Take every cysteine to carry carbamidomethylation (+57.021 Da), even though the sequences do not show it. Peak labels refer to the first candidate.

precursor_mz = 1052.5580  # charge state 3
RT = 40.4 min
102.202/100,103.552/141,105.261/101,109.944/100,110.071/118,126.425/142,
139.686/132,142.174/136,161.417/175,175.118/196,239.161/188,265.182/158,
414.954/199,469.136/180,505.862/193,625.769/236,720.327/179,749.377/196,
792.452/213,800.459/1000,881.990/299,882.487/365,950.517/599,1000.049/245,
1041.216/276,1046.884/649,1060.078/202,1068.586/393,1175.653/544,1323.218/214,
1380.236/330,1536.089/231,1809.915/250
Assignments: 110.071 [imm(H)], 175.118 [y(1)], 800.459 [y(14)(2+)], 881.990 [y(15)(2+)], 882.487 [y(15)(2+)+i], 950.517 [y(16)(2+)], 1000.049 [y(17)(2+)], 1046.884 [precursor-NH3(3+)], 1060.078 [y(18)-NH3(2+)], 1068.586 [y(18)(2+)], 1175.653 [y(20)(2+)], 1323.218 [y(23)(2+)], 1380.236 [y(24)(2+)]
Interpretation: (pyro)-QLTANTGHTIHVHYPGNRQPNPPLILQR
Assignment confidence: 0.90
Mods: cyclisation to pyroglutamate on the N-terminus
Elemental formula: C140H219N45O39
Monoisotopic mass: 3154.6537 Da
Bond coverage: 9 of 27
Taxon: Homo sapiens
Neutral mass: 3154.652 Da
Order not fixed by the main ion series: Q1-A4, T6-H8, T9-I10, P15-Q27

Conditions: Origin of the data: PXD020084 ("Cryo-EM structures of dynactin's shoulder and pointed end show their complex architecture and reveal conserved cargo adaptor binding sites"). The analysed material came from Homo sapiens. Recorded for this sample: run type: fraction series; material: purified dynactin complex from brain; treatment: BS3 crosslinking; dose: 1.5 mM BS3; time: 2 hours crosslinking at 4 °C; extract: strong cation exchange crosslink enrichment; fraction: SCX fractions 24-27. Digestion protease: trypsin. Data acquired on Orbitrap Fusion Lumos.